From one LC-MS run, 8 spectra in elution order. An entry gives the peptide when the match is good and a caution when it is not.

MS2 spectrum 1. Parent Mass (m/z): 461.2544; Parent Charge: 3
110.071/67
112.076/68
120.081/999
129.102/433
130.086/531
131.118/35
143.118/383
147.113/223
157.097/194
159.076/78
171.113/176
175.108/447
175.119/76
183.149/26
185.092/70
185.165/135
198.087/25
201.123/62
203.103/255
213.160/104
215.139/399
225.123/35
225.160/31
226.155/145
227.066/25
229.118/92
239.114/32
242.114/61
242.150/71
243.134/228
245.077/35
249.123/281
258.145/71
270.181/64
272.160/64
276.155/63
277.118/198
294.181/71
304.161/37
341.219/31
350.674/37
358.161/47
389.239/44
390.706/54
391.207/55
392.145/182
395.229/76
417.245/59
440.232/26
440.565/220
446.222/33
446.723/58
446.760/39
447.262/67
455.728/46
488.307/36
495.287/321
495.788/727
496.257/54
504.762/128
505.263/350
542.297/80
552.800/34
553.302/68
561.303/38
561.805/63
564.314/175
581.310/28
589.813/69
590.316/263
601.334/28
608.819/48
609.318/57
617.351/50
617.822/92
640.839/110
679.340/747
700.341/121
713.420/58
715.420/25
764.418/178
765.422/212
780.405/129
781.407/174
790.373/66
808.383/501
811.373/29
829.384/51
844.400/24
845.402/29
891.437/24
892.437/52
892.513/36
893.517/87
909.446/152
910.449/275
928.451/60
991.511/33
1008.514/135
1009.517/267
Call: IQVLVEPDH[Carbamidomethyl]FK
Confidence: 0.65
Runners-up: IQVLVEPD[Carbamidomethyl]HFK (0.10)
Fragment ions for the first candidate: 110.071 -> immonium H; 120.081 -> immonium F; 129.102 -> y1-H2O; 130.086 -> y1-NH3; 147.113 -> y1; 225.123 -> b2-NH3; 242.150 -> b2; 294.181 -> y2; 341.219 -> b3; 350.674 -> y5(2+); 455.728 -> y7-H2O(2+); 561.805 -> y9-H2O(2+); 609.318 -> b10-H2O(2+); 700.341 -> y5; 811.373 -> y6-H2O; 829.384 -> y6; 910.449 -> y7-H2O; 928.451 -> y7

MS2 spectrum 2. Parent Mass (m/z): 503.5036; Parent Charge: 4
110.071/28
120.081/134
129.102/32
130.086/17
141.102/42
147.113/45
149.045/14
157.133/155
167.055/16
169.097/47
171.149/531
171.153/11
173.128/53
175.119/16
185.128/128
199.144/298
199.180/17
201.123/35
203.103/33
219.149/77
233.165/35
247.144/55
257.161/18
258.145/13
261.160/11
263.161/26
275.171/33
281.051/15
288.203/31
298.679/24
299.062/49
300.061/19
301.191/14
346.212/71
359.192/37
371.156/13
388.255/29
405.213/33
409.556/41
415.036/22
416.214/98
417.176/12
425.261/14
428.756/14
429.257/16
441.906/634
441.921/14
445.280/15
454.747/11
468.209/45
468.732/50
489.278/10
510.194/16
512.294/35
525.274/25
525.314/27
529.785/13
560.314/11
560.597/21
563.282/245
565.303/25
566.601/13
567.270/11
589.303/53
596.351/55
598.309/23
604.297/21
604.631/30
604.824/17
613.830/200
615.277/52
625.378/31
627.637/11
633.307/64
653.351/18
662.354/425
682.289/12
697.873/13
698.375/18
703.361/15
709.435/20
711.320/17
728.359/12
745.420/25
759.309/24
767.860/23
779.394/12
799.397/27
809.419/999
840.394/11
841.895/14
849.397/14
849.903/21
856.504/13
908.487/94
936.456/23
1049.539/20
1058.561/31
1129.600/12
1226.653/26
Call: ISIEM[Dioxidation]HGTLEDQLSHLR
Confidence: 0.40
Fragment ions: 110.071 -> immonium H; 173.128 -> a2; 175.119 -> y1; 201.123 -> b2; 288.203 -> y2; 425.261 -> y3; 512.294 -> y4; 566.601 -> y14(3+); 604.297 -> y15(3+); 604.631 -> y15(3+) M+1; 625.378 -> y5; 633.307 -> y16(3+); 703.361 -> y12(2+); 840.394 -> y14-H2O(2+); 849.397 -> y14(2+); 849.903 -> y14(2+) M+1

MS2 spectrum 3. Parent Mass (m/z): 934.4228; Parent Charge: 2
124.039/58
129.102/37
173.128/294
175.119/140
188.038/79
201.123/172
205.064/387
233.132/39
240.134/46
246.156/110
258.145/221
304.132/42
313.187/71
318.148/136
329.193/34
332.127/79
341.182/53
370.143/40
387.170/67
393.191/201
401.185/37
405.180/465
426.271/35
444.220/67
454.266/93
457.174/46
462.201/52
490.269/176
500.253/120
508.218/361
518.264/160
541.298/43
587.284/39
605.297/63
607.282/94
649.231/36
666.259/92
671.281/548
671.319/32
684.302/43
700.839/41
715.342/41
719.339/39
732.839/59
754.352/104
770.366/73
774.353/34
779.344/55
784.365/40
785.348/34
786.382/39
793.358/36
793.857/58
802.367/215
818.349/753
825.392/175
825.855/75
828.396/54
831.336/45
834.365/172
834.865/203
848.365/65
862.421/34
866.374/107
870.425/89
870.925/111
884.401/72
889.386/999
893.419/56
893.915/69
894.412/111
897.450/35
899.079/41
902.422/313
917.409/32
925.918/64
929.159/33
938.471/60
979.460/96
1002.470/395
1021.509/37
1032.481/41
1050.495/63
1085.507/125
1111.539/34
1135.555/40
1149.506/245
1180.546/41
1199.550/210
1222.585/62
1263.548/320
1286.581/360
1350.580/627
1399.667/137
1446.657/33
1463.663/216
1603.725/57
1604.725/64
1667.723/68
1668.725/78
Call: TVGMLSNM[Dioxidation]IAFYDM[Oxidation]AR
Confidence: 0.65
Runners-up: TVGM[Dioxidation]LSNMIAFYDM[Oxidation]AR (0.20)
Fragment ions for the first candidate: 173.128 -> a2; 175.119 -> y1; 201.123 -> b2; 240.134 -> b3-H2O; 246.156 -> y2; 258.145 -> b3; 329.193 -> y3-CH4SO; 393.191 -> y3; 444.220 -> y4-CH4SO; 462.201 -> int NM[Dioxidation]IA; 508.218 -> y4; 607.282 -> y5-CH4SO; 671.281 -> y5; 754.352 -> y6-CH4SO; 802.367 -> y14-CH4SO(2+); 818.349 -> y6; 825.392 -> y7-CH4SO; 825.855 -> y14-NH3(2+); 834.365 -> y14(2+); 834.865 -> y14(2+) M+1; 848.365 -> b8-H2O; 866.374 -> b8; 889.386 -> y7; 902.422 -> prec-CH4SO(2+); 925.918 -> prec-NH3(2+); 938.471 -> y8-CH4SO; 979.460 -> b9; 1002.470 -> y8; 1032.481 -> b10-H2O; 1050.495 -> b10; 1180.546 -> b11-NH3; 1603.725 -> y14-CH4SO; 1604.725 -> y14-CH4SO M+1; 1667.723 -> y14; 1668.725 -> y14 M+1

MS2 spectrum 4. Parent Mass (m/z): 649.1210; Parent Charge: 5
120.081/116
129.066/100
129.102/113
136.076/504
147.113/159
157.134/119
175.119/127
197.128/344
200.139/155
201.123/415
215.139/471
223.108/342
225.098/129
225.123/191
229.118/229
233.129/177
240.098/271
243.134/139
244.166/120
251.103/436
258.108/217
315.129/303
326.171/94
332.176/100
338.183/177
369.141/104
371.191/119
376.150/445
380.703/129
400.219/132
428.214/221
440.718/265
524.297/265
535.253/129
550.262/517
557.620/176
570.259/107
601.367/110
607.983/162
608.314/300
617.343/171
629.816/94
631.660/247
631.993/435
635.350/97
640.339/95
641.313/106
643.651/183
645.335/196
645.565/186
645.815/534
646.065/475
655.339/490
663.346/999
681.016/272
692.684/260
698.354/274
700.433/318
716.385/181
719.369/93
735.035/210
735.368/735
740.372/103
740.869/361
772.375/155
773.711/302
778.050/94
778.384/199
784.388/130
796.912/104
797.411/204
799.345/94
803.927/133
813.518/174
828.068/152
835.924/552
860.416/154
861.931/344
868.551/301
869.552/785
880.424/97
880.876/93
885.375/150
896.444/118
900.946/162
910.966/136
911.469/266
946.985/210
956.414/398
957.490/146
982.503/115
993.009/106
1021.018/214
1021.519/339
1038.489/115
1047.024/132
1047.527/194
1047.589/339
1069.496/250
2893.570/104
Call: HSLPDLPYDYGALEPHIN[Deamidated]AQIM[Oxidation]QLHHSK
Confidence: 0.60
Runners-up: HSLPDLPYDYGALEPHINAQ[Deamidated]IM[Oxidation]QLHHSK (0.15)
Fragment ions for the first candidate: 129.102 -> y1-H2O; 136.076 -> immonium Y; 147.113 -> y1; 225.098 -> b2; 315.129 -> int N[Deamidated]AQ; 326.171 -> int LPD; 332.176 -> b6(2+); 338.183 -> b3; 371.191 -> int GALE; 376.150 -> int PYD; 380.703 -> b7(2+); 428.214 -> int IN[Deamidated]AQ; 550.262 -> b5; 557.620 -> y14(3+); 635.350 -> a6; 645.335 -> b6-H2O; 663.346 -> b6; 681.016 -> y18(3+); 735.368 -> y19(3+); 773.711 -> y20(3+); 803.927 -> y14-CH4SO(2+); 828.068 -> y21(3+); 835.924 -> y14(2+); 860.416 -> y22(3+); 896.444 -> y7; 1021.018 -> y18(2+); 1021.519 -> y18(2+) M+1; 1038.489 -> b9

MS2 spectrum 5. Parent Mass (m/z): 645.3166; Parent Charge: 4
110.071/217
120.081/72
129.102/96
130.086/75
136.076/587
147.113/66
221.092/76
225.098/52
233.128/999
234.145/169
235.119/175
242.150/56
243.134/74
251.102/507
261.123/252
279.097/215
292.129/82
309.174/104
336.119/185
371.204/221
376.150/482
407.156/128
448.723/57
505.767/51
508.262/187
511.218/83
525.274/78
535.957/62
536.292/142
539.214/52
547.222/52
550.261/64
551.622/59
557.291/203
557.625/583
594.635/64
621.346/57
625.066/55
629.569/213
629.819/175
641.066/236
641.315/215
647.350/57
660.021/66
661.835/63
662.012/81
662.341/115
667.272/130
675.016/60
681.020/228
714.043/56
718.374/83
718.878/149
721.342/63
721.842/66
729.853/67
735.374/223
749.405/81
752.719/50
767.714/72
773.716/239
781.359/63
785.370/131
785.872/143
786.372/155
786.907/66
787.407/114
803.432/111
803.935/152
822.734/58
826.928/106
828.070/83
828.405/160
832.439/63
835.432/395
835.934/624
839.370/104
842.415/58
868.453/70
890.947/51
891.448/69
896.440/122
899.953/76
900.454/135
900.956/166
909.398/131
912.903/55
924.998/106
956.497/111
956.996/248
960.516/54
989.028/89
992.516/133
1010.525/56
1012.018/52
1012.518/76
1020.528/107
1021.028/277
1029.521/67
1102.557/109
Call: PYDYGALEPHINAQIM[Oxidation]QLHHSK
Confidence: 0.99
Fragment ions: 110.071 -> immonium H; 129.102 -> y1-H2O; 130.086 -> y1-NH3; 136.076 -> immonium Y; 147.113 -> y1; 221.092 -> int YG; 225.098 -> int HS; 233.128 -> a2; 234.145 -> y2; 235.119 -> int PH; 242.150 -> int QI; 243.134 -> int LE; 251.102 -> int YD-CO; 261.123 -> b2; 279.097 -> int YD; 292.129 -> int YGA; 336.119 -> int DYG; 371.204 -> y3; 376.150 -> b3; 407.156 -> int DYGA; 448.723 -> y7(2+); 508.262 -> y4; 511.218 -> a4; 539.214 -> b4; 557.291 -> y14(3+); 621.346 -> y5; 641.066 -> prec-NH3(4+); 641.315 -> prec-NH3(4+) M+1; 661.835 -> y11(2+); 667.272 -> b6; 718.374 -> y12(2+); 721.342 -> b13(2+); 721.842 -> b13(2+) M+1; 749.405 -> y6; 785.370 -> b14(2+); 785.872 -> b14(2+) M+1; 786.372 -> b14(2+) M+2; 786.907 -> y13(2+); 787.407 -> y13(2+) M+1; 803.432 -> y14-CH4SO(2+); 803.935 -> y14-CH4SO(2+) M+1; 832.439 -> y7-CH4SO; 835.432 -> y14(2+); 835.934 -> y14(2+) M+1; 890.947 -> y15-H2O(2+); 891.448 -> y15-NH3(2+); 896.440 -> y7; 899.953 -> y15(2+); 900.454 -> y15(2+) M+1; 900.956 -> y15(2+) M+2; 909.398 -> b8; 956.497 -> y16(2+); 956.996 -> y16(2+) M+1; 1012.018 -> y18-NH3(2+); 1012.518 -> y18-NH3(2+) M+1; 1020.528 -> y18(2+)

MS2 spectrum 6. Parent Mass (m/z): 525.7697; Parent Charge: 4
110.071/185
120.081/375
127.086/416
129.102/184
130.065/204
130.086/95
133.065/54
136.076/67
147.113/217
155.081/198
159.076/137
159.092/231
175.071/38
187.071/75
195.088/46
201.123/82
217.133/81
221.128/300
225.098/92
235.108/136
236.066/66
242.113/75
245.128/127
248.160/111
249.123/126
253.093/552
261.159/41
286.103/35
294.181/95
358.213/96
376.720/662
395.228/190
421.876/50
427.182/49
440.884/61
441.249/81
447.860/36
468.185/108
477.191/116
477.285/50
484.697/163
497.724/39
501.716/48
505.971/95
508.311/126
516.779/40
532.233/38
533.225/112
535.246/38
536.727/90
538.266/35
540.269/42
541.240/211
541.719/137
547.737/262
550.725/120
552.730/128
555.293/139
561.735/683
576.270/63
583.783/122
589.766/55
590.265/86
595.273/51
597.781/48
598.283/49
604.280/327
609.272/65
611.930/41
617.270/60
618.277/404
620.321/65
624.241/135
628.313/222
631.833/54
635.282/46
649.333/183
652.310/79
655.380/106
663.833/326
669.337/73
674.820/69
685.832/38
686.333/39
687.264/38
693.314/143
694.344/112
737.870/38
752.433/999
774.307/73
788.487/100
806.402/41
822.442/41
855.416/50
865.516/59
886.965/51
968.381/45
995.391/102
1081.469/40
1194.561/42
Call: GPSSEAM[Dioxidation]HVGHLIPFIFTK
Confidence: 0.80
Fragment ions: 110.071 -> immonium H; 120.081 -> immonium F; 127.086 -> a2; 129.102 -> y1-H2O; 130.086 -> y1-NH3; 147.113 -> y1; 155.081 -> b2; 175.071 -> int SS; 195.088 -> int GH; 217.133 -> int PF-CO; 221.128 -> int FT-CO; 242.113 -> b3; 245.128 -> int PF; 248.160 -> y2; 249.123 -> int FT; 261.159 -> int FI; 358.213 -> int IPF; 376.720 -> y6(2+); 395.228 -> y3; 508.311 -> y4; 552.730 -> b11-H2O(2+); 561.735 -> b11(2+); 609.272 -> b12-H2O(2+); 618.277 -> b12(2+); 620.321 -> y16(3+); 649.333 -> y17(3+); 655.380 -> y5; 674.820 -> b13(2+); 752.433 -> y6; 865.516 -> y7

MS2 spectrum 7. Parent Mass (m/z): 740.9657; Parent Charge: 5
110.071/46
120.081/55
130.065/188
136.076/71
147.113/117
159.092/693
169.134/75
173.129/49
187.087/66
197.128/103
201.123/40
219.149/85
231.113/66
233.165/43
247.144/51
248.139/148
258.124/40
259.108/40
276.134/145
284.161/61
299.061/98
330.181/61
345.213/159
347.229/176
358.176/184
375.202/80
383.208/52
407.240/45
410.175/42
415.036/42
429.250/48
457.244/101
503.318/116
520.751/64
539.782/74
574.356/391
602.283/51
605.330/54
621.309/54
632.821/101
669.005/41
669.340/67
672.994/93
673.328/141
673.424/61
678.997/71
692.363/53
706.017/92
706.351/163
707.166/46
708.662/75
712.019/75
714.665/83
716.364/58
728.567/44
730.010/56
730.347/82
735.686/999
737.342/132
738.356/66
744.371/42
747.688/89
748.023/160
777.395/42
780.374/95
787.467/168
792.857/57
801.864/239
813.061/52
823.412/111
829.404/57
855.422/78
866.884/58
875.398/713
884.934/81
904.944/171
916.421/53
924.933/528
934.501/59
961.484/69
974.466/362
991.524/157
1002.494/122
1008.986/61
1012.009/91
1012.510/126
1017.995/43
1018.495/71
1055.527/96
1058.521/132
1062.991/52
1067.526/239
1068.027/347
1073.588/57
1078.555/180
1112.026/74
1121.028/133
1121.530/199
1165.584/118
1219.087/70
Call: no reliable match

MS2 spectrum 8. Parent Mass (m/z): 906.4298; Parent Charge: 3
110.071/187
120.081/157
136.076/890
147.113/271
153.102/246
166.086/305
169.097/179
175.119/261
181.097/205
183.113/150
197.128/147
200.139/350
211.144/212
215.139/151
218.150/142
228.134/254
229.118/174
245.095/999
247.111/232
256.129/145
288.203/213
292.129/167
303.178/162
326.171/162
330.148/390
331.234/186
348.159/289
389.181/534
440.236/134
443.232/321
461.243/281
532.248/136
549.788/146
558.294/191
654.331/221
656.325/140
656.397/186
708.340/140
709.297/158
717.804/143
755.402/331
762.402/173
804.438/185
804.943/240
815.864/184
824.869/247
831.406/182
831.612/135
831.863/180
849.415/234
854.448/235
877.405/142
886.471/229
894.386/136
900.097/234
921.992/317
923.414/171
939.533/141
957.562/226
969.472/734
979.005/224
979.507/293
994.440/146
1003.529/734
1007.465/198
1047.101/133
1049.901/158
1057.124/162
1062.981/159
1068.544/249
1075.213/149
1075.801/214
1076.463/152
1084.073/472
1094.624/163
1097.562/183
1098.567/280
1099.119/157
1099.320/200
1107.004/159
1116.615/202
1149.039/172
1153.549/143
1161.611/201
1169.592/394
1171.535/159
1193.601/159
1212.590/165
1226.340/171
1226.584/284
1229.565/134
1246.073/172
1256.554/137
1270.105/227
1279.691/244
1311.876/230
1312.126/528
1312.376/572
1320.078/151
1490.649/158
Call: QVFDGLHM[Oxidation]DPYDLTVDSLDVHAGR at M+1
Confidence: 0.85
Fragment ions: 110.071 -> immonium H; 120.081 -> immonium F; 136.076 -> immonium Y; 175.119 -> y1; 200.139 -> a2; 228.134 -> b2; 303.178 -> y3; 440.236 -> y4; 654.331 -> y6; 709.297 -> b12-NH3(2+); 717.804 -> b12(2+); 815.864 -> b14-H2O(2+); 824.869 -> b14(2+); 854.448 -> y8; 900.097 -> prec-H2O(3+); 969.472 -> y9; 1068.544 -> y10; 1169.592 -> y11; 1171.535 -> y21(2+)

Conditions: The biological material was derived from Homo sapiens. The study compares the proteomes of primary human blood monocyte-derived macrophages with the macrophage-like cell line models THP-1 and BLaER1. Cells were left untreated or stimulated with IFN-gamma or IL-4 for 6, 24 or 48 hours and analysed by label-free proteomics alongside metabolic assays. These runs are primary macrophages from one donor, IFN-gamma-stimulated or untreated at 48 hours. The sample: material: PBMC-derived macrophages; treatment: IFN-gamma; dose: 10 ng/mL; time: 48 h; medium: RPMI-1640 with 5% human serum and M-CSF. Peptides were generated by digestion with trypsin. Instrument: Orbitrap Exploris 480; fragmentation: HCD.